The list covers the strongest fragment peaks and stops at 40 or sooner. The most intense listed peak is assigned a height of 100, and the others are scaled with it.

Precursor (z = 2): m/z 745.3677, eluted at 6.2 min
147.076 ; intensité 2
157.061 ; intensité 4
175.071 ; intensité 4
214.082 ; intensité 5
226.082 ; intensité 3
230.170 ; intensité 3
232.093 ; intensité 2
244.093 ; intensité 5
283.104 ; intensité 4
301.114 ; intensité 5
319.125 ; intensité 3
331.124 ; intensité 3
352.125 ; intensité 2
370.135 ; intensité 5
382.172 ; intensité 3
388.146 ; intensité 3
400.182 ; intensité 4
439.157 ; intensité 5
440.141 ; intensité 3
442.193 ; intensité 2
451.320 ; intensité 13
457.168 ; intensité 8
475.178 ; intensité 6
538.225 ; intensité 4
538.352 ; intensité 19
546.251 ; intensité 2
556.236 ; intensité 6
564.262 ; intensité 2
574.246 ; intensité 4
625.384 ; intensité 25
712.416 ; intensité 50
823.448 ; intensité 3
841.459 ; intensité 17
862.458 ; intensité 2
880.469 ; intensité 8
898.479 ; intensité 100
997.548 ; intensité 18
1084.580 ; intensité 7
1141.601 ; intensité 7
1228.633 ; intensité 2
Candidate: SSSSGSVGESSSK[TMTpro]
Confidence: confident
PTMs: a TMTpro tag on K13; Calculated mass: 1488.7228 Da; Precursor mass error: -1.3 ppm; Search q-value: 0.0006; Source protein: Keratin, type I cytoskeletal 10 (KRT10, P13645); Observed mass: 1488.721 Da
Peak labels:
147.076 a2
157.061 b2-H2O
175.071 b2
214.082 internal SSG-H2O
232.093 internal SSG
244.093 b3-H2O
319.125 internal SSSG
331.124 b4-H2O
388.146 b5-H2O
451.320 y1
475.178 b6-H2O
538.352 y2
574.246 b7-H2O
625.384 y3
712.416 y4
823.448 y5-H2O
841.459 y5
880.469 y6-H2O
898.479 y6
997.548 y7
1084.580 y8
1141.601 y9
1228.633 y10

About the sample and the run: organism=Mus musculus. The digestion used trypsin. Peptide fragmentation: HCD.